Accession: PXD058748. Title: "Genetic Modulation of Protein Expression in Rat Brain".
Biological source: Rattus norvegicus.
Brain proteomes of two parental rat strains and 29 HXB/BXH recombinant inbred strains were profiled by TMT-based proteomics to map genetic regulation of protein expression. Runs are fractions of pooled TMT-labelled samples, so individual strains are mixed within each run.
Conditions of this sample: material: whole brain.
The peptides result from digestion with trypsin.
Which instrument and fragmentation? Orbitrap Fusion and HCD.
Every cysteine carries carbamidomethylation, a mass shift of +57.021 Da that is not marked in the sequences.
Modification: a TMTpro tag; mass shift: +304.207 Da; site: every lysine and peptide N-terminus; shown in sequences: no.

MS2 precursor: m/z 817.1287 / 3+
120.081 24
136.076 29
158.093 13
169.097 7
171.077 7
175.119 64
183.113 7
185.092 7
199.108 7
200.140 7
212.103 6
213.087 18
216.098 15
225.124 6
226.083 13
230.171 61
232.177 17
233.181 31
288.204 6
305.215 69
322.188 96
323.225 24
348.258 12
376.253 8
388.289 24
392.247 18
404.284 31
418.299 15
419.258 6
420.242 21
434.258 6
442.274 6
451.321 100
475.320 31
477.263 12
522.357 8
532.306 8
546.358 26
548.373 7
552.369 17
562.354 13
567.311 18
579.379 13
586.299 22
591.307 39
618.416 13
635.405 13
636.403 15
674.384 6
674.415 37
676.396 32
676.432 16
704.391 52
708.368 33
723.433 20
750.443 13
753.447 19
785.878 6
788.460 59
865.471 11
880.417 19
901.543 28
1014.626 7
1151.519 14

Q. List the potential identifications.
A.
#1 VAAQNLIQNTNIDNGQK (99%)

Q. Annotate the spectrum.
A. 451.321 -> y1, 579.379 -> y2, 636.403 -> y3, 750.443 -> y4, 865.471 -> y5, 404.284 -> b1, 475.320 -> b2, 546.358 -> b3, 674.415 -> b4, 788.460 -> b5, 901.543 -> b6, 1014.626 -> b7, 562.354 -> y2-NH3, 305.215 -> intact tag

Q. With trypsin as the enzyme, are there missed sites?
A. Zero.

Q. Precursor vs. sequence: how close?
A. The mass error is +2.5 ppm, as the calculated m/z is 817.1267.

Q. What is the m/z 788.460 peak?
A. That peak, m/z 788.460, is b5: the first 5 residues (VAAQN), charge 1+.

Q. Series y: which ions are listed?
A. y1, y2, y3, y4 and y5.